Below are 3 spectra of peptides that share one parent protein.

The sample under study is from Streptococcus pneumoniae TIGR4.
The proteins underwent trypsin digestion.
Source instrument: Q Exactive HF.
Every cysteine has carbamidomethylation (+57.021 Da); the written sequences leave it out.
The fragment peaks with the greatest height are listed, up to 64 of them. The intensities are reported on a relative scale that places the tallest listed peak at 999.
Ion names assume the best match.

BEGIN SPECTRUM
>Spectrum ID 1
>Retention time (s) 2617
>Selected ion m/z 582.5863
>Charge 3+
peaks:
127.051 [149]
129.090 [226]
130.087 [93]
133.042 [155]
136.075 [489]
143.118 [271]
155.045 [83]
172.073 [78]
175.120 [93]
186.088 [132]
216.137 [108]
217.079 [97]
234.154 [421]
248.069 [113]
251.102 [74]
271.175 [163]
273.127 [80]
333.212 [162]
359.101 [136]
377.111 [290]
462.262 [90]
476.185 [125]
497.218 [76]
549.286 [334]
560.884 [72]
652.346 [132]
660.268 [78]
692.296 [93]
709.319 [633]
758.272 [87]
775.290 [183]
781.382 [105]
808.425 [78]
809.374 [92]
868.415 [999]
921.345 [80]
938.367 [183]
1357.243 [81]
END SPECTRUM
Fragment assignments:
y3 +VSK 333.212
y4 +E 462.262
y5 +S 549.286
y6 +C 709.319
b2 +GN 172.073
b5 +TSH 497.218
b6 +Y 660.268
b7 +D 775.290
b8 +Y 938.367
y1-17 130.087
y2-18 216.137
y6-17 692.296
b2-17 155.045
b7-17 758.272
b8-17 921.345
int. CS 248.069
int. CSE-18 359.101
int. CSE 377.111
imm(C(cam)) 133.042
imm(Y) 136.075
Proposed peptide: GNTSHYDYVCSEVSK
Confidence: high, 99%

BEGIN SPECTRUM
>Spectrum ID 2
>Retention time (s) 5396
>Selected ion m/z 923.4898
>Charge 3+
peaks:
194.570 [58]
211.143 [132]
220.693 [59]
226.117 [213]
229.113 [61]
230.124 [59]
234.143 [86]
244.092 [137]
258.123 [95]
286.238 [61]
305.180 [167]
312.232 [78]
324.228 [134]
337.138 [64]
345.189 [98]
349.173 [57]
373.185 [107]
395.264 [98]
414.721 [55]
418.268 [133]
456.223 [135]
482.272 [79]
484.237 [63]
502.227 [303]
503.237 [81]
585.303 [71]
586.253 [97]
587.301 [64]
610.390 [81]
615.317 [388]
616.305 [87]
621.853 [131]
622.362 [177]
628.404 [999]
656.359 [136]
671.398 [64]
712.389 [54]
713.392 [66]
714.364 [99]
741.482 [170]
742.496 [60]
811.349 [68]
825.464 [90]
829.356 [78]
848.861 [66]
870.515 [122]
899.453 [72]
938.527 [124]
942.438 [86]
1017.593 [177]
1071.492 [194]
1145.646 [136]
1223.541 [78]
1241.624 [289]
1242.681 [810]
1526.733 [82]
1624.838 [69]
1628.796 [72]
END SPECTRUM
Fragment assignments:
y2 +SK 234.143
y3 +A 305.180
y4 +I 418.268
y6 +PL 628.404
y7 +I 741.482
y8 +E 870.515
y9 +F 1017.593
y11 +GA 1145.646
y12 +P 1242.681
y12^2 621.853
y13^2 +V 671.398
b2 +EN 244.092
b5 +VNE 586.253
b7 +KD 829.356
b8 +I 942.438
b9 +E 1071.492
b11 +VA 1241.624
b13 +WV 1526.733
y6-18 610.390
b7-18 811.349
int. IP 211.143
int. PGA 226.117
int. AW 258.123
int. IPL 324.228
int. PGAF 373.185
int. PLIA 395.264
int. PGAFE 502.227
Proposed peptide: ENVNEKDIEVAWVPGAFEIPLIASK
Confidence: high, 99%

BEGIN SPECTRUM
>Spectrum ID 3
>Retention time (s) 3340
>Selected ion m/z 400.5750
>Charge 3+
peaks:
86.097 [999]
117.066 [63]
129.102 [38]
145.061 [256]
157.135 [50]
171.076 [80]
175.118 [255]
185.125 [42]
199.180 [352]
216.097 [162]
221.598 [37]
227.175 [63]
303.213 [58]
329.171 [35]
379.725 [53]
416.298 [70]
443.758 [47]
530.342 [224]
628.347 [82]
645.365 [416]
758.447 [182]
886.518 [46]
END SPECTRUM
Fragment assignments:
y1 +R 175.118
y2 +K 303.213
y3 +L 416.298
y4 +N 530.342
y5 +D 645.365
y6 +L 758.447
y6^2 379.725
y8 +GA 886.518
y8^2 443.758
b2 +LL 227.175
y5-17 628.347
a2 199.180
int. SG-28 117.066
int. SG 145.061
int. SGA 216.097
imm(L/I) 86.097
Proposed peptide: LLSGALDNLKR
Confidence: high, 99%

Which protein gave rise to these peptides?
6,7-dimethyl-8-ribityllumazine synthase (ribH, P66040).

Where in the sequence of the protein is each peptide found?
LLSGALDNLKR (30-40), ENVNEKDIEVAWVPGAFEIPLIASK (41-65), GNTSHYDYVCSEVSK (84-98).

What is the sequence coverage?
Covered: 51 of 155 residues = 33%.